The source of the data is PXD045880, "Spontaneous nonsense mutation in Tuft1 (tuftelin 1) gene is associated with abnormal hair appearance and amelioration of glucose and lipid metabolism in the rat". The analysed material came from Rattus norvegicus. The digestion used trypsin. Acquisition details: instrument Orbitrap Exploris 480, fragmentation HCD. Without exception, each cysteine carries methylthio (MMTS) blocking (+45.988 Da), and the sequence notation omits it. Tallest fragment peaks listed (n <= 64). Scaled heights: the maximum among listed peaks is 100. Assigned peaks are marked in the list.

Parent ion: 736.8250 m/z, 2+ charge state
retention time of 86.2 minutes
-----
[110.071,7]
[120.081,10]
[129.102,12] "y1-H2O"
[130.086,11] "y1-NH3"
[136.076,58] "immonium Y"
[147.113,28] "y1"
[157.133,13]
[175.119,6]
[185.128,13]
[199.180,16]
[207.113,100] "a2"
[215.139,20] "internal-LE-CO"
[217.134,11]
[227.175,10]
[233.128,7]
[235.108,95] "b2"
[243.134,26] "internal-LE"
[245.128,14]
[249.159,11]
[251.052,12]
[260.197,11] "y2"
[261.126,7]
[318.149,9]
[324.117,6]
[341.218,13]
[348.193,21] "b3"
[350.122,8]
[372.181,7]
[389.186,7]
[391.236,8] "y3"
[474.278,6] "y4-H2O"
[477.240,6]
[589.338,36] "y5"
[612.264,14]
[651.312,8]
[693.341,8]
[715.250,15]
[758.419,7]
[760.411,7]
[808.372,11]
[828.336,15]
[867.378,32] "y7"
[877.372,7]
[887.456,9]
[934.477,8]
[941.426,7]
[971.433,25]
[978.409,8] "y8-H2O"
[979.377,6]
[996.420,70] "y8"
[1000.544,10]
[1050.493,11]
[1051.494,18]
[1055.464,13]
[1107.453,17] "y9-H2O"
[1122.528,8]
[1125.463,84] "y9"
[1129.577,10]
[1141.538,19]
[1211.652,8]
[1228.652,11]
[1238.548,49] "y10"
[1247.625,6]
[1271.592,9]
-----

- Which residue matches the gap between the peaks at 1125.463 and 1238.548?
  The gap amounts to 113.085; the matching residue is leucine or isoleucine (L/I) at residue mass 113.084.

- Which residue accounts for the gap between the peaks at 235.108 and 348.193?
  The peaks are 113.085 apart, matching leucine or isoleucine (L/I) with residue mass 113.084.

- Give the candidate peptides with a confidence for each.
  * AYLEEECPTMLK: confident

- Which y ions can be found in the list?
  y1, y2, y3, y5, y7, y8, y9 and y10.

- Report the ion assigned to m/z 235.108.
  That's b2 at m/z 235.108, in other words the first 2 residues (AY), charge 1+.

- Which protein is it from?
  Zinc-alpha-2-glycoprotein (Azgp1, Q63678), residues 175 to 186.